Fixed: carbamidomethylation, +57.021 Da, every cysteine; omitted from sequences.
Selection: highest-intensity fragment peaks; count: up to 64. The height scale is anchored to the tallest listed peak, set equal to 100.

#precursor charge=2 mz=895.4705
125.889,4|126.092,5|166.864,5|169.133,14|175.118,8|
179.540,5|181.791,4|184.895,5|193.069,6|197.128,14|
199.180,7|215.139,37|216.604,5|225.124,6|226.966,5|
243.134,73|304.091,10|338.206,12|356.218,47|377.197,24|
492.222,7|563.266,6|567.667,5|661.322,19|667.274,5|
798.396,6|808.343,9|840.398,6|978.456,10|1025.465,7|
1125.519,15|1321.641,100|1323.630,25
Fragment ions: y1 175.118 | y3 377.197 | y4 492.222 | y5 563.266 | y7 808.343 | y8 978.456 | y9 1125.519 | y11 1321.641 | y11 2+ 661.322 | b2 243.134 | b3 356.218 | b2-H2O 225.124 | b3-H2O 338.206 | a2 215.139 | int. PV-CO 169.133 | int. PV 197.128 | imm K(ac)-NH3 126.092
Suggested sequence: EILIPVFK[Acetyl]NMADAMR [high]
Precursor error: -0.1 ppm | Matched intensity: 79% | Species: Homo sapiens | Neutral mass: 1788.926 Da | Residues the ladder does not order: E1-I2, P5-V6, N9-M10, A13-M14

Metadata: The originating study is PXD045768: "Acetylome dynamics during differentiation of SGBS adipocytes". Sample organism: Homo sapiens. Conditions of this sample: strain: SGBS; material: differentiating adipocytes (cells); treatment: adipogenic differentiation; extract: acetyl-lysine immunoaffinity enriched peptides. Cleaved with trypsin. Analysis was carried out on Q Exactive HF.